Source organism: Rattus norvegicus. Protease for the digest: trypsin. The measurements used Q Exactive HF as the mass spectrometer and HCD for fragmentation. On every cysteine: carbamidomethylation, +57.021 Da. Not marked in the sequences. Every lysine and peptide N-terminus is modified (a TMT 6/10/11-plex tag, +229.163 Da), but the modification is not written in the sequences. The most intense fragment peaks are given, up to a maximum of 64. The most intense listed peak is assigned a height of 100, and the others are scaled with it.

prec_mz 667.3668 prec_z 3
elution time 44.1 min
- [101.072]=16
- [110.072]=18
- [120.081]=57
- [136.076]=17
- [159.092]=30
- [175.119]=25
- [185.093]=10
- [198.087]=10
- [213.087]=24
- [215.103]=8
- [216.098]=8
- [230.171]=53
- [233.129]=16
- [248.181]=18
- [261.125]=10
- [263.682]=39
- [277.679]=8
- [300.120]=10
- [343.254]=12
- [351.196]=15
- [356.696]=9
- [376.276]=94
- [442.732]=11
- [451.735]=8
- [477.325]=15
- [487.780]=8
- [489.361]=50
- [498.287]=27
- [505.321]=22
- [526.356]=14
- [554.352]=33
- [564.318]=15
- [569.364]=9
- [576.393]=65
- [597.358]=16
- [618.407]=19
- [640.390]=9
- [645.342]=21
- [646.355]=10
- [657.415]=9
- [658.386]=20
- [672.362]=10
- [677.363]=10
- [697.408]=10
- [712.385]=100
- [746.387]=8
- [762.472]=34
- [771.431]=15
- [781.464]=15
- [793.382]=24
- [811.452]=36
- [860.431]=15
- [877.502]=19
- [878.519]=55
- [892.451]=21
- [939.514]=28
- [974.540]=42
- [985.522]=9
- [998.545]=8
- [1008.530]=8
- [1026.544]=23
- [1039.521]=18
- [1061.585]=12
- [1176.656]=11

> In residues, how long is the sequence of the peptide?
Peptide length = 14 residues.

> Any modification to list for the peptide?
Modifications to report: none.

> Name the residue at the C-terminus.
That is lysine (K).

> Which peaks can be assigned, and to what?
b5 = 712.385 | y1 = 376.276 | y3 = 576.393 | tag ion = 230.171 | y2 = 489.361 | b6 = 811.452 | y4 = 762.472 | imm(W) = 159.092 | b7 = 939.514 | b3 = 498.287 | internal PD = 213.087 | b8 = 1026.544 | y5 = 877.502 | b4 = 597.358 | imm(Q) = 101.072 | y7 = 1061.585 | internal SP = 185.093 | internal SPD = 300.120 | internal QS-H2O = 198.087 | a4 = 569.364 | b8-H2O = 1008.530 | y6²⁺ = 487.780 | internal QS = 216.098 | a8 = 998.545 | internal VD = 215.103

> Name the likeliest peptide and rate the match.
GPNVDVQSPDWSLK [99%]

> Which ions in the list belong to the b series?
b3, b4, b5, b6, b7 and b8.

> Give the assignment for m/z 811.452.
The peak at m/z 811.452 belongs to b6, i.e. the first 6 residues (GPNVDV), charge 1+.

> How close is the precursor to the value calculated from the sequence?
Theoretical m/z = 667.3666, thus error = +0.3 ppm.